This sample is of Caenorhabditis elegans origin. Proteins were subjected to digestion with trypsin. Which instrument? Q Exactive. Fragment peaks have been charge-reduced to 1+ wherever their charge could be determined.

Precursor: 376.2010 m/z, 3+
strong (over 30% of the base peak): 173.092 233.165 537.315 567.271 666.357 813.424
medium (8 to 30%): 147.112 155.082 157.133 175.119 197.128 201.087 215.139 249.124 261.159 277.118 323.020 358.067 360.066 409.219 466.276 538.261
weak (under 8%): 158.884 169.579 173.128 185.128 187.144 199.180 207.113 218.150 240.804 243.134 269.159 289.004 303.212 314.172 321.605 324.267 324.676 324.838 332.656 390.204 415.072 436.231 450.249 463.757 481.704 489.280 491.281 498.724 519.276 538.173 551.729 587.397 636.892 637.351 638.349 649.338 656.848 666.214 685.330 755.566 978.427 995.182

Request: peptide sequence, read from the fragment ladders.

Precursor m/z 376.2010 at 3+ works out to 1125.581 Da neutral mass.

Reading the y ions from the C-terminus, with water plus a proton (19.018) as the start:
y1 147.112: +128.094 = K
y2 303.212: +156.100 = R
y3 466.276: +163.064 = Y
y4 537.315: +71.039 = A
y5 666.357: +129.042 = E
y6 813.424: +147.067 = F
End of the y ladder to MH+: 313.16 = a gap (residues unknown)

b series, N-terminal end first, starting from the mass of a proton (1.007):
b2 201.087: +200.080 = a gap (could be A + E, in either order)
b3 314.172: +113.085 = L/I

What the steps support is [200.080 Da]LFEAYRK; they leave the rest open. L is written for L/I.

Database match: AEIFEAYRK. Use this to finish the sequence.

200.080: AE, 200.080 by calculation
Peptide mass: 1125.582 Da (calculated).

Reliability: very strong
Fragment matches:
147.112	y1
173.092	a2
201.087	b2
215.139	EI-CO internal
233.165	IF-CO internal
243.134	EI internal
249.124	FE-CO internal
261.159	IF internal
269.159	y4++
277.118	FE internal
303.212	y2
314.172	b3
324.676	y5-H2O++
390.204	EIF internal
463.757	y7++
466.276	y3
519.276	y8-H2O++
537.315	y4
649.338	y5-NH3
666.357	y5
813.424	y6